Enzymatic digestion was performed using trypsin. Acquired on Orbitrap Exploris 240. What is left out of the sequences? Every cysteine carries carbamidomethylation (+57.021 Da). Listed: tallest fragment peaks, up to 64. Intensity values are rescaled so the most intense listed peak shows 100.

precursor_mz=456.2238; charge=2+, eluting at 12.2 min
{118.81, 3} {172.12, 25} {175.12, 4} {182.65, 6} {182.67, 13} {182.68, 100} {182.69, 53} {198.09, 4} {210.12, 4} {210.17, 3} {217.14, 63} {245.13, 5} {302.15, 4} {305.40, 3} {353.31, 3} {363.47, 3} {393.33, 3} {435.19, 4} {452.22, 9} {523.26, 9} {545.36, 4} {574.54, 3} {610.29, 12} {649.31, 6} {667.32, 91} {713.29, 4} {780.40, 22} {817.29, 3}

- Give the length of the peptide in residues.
  7 residues.

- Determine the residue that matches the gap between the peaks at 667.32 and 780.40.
  The interval measures 113.08 and matches leucine or isoleucine (L/I), residue mass 113.08.

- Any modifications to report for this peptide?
  Negative.

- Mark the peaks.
  y1 +R 175.12
y3 +NY 452.22
y5 +SQ 667.32
y6 +I 780.40
b2 +MI 245.13
y5-H2O 649.31
a2 217.14

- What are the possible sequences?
  MISQNYR (90%)

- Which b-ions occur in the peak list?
  b2.